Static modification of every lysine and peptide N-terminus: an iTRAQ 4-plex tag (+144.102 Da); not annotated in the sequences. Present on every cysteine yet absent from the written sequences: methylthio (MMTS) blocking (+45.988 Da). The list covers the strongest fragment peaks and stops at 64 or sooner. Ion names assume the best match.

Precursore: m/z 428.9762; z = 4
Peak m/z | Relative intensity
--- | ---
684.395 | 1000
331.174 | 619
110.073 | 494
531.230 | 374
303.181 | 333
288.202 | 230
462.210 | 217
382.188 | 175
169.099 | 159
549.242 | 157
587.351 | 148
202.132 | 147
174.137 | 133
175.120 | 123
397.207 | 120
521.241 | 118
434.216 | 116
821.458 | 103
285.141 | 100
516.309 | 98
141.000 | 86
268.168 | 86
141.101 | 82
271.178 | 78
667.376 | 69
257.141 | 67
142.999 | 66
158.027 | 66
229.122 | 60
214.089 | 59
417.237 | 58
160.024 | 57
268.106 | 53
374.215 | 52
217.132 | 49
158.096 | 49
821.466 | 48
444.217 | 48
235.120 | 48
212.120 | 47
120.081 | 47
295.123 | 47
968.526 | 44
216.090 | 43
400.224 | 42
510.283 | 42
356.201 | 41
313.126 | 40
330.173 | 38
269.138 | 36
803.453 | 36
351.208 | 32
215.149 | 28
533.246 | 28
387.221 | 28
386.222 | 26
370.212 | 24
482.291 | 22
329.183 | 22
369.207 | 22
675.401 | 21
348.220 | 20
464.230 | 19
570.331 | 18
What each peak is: [(684.395, "y6"), (331.174, "b2"), (110.073, "H immonium"), (531.230, "b4-H2O"), (303.181, "a2"), (288.202, "y2"), (462.210, "b3"), (382.188, "int. PFH"), (549.242, "b4"), (587.351, "y5"), (202.132, "b1"), (174.137, "a1"), (175.120, "y1"), (397.207, "int. PAVE"), (434.216, "a3"), (516.309, "y4"), (271.178, "y2-NH3"), (667.376, "y6-NH3"), (821.466, "y7"), (235.120, "int. HP"), (120.081, "F immonium"), (968.526, "y8"), (400.224, "y3-NH3"), (803.453, "y7-H2O"), (570.331, "y5-NH3")]
Proposed peptides:
#1 GEMSVPFHPAVELR | 99%
Chemical formula: C74[13C]3H121N20[15N]O21S | Calculated mass: 1711.8838 Da | Precursor error: -4.7 ppm | Matched intensity: 71% | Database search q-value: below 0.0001 | Protein: Large ribosomal subunit protein uL6 (rplF, B5ELZ4) | Protein positions: 31-44 | Taxon: Acidithiobacillus ferrooxidans | Precursor neutral mass: 1711.876 Da

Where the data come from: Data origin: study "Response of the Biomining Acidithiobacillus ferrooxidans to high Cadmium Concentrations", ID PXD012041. Source organism: Acidithiobacillus ferrooxidans ATCC 53993. Recorded for this sample: strain: ATCC 53993; material: cells; itraq mix: control (114), adapted to 100 mM CdSO4 (115), 60 min shock in 75 mM CdSO4 (116). Cleaved with trypsin. Note that the instrument was TripleTOF 5600.